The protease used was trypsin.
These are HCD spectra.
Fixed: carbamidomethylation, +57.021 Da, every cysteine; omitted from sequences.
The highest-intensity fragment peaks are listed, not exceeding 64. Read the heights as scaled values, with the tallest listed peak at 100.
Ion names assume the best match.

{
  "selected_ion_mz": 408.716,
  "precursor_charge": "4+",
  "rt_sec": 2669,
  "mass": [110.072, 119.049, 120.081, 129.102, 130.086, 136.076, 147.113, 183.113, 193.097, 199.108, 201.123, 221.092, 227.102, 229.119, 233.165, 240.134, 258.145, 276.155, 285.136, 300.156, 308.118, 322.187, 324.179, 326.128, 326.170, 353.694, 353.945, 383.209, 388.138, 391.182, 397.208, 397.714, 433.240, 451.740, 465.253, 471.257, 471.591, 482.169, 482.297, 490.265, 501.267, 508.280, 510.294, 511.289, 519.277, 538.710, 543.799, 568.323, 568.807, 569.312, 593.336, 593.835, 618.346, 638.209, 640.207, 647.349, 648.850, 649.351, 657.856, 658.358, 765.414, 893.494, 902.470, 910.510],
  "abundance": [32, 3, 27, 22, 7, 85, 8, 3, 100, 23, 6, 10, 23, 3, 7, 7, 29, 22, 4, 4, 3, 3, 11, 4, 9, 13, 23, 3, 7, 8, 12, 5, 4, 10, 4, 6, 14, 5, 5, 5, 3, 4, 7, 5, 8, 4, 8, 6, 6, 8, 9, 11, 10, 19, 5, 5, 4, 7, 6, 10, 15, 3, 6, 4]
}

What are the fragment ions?
y1+ +K 147.113
y2+ +E 276.155
y3+ +D 391.182
y4+ +K 519.277
y5+ +V 618.346
y6+ +F 765.414
y6++ 383.209
y7+ +H 902.470
y7++ 451.740
y8++ +L 508.280
y9++ +A 543.799
y10++ +V 593.336
y11++ +E 657.856
y12+++ +P 471.257
y12++++ 353.694
b2+ +GY 221.092
y1-H2O+ 129.102
y1-NH3+ 130.086
y2-H2O+ 258.145
y4-H2O+ 501.267
y11-H2O++ 648.850
a2+ 193.097
internal PE-CO 199.108
internal EV-CO 201.123
internal PE 227.102
internal EV 229.119
internal HF 285.136
internal EVA 300.156
internal ALH 322.187
internal PEV 326.170
internal PEVA 397.208
internal FVKD 490.265
internal PEVAL 510.294
internal PEVALH 647.349
imm H 110.072
imm F 120.081
imm Y 136.076
y10++ isotope 593.835
y11-H2O++ isotope 649.351

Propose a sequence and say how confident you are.
1) GYPEVALHFVKDEK (confidence 99%)